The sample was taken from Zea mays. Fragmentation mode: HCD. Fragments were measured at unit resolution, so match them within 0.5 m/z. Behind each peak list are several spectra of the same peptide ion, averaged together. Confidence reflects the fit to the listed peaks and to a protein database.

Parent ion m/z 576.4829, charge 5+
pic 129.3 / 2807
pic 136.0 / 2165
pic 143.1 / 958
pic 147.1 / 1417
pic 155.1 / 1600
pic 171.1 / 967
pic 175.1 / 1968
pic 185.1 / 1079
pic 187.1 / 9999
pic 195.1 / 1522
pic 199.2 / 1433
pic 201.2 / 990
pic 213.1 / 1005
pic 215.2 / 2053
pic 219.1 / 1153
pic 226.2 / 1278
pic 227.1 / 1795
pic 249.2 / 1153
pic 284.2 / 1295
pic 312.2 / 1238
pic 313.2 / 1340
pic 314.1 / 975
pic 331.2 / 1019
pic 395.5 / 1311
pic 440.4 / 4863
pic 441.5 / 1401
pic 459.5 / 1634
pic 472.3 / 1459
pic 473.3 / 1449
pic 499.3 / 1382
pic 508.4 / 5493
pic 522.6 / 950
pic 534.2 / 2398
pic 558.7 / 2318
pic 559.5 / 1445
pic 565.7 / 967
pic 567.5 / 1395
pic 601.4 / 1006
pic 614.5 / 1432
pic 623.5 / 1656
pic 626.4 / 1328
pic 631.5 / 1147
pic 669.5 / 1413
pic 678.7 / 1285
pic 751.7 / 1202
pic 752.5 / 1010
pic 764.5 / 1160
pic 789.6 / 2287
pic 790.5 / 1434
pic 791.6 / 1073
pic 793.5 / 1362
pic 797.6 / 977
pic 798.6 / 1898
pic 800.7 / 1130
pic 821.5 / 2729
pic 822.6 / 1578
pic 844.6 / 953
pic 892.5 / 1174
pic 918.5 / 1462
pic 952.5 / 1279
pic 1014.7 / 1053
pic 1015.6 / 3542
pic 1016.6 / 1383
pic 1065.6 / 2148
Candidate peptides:
- TLSTLTEHPEGLPGAEETPEYADHRK: fairly confident, 90%
Modified residues: none
Chemical formula: C124H192N34O45
Backbone bonds with an ion: 9 of 25
Annotation:
pic 129.3 / 2807 ?
pic 136.0 / 2165 imm Y
pic 143.1 / 958 ?
pic 147.1 / 1417 y1
pic 155.1 / 1600 ?
pic 171.1 / 967 ?
pic 175.1 / 1968 ?
pic 185.1 / 1079 ?
pic 187.1 / 9999 a2
pic 195.1 / 1522 ?
pic 199.2 / 1433 ?
pic 201.2 / 990 ?
pic 213.1 / 1005 ?
pic 215.2 / 2053 b2
pic 219.1 / 1153 ?
pic 226.2 / 1278 ?
pic 227.1 / 1795 ?
pic 249.2 / 1153 ?
pic 284.2 / 1295 b3-H2O
pic 312.2 / 1238 ?
pic 313.2 / 1340 ?
pic 314.1 / 975 ?
pic 331.2 / 1019 ?
pic 395.5 / 1311 y6++
pic 440.4 / 4863 y3
pic 441.5 / 1401 y3 isotope
pic 459.5 / 1634 ?
pic 472.3 / 1459 ?
pic 473.3 / 1449 ?
pic 499.3 / 1382 ?
pic 508.4 / 5493 y8++
pic 522.6 / 950 ?
pic 534.2 / 2398 ?
pic 558.7 / 2318 ?
pic 559.5 / 1445 ?
pic 565.7 / 967 ?
pic 567.5 / 1395 ?
pic 601.4 / 1006 ?
pic 614.5 / 1432 ?
pic 623.5 / 1656 y10++
pic 626.4 / 1328 y5
pic 631.5 / 1147 ?
pic 669.5 / 1413 ?
pic 678.7 / 1285 ?
pic 751.7 / 1202 ?
pic 752.5 / 1010 ?
pic 764.5 / 1160 ?
pic 789.6 / 2287 y6
pic 790.5 / 1434 y6 isotope
pic 791.6 / 1073 ?
pic 793.5 / 1362 ?
pic 797.6 / 977 ?
pic 798.6 / 1898 ?
pic 800.7 / 1130 y14++
pic 821.5 / 2729 ?
pic 822.6 / 1578 ?
pic 844.6 / 953 ?
pic 892.5 / 1174 ?
pic 918.5 / 1462 y7
pic 952.5 / 1279 ?
pic 1014.7 / 1053 ?
pic 1015.6 / 3542 y8
pic 1016.6 / 1383 y8 isotope
pic 1065.6 / 2148 ?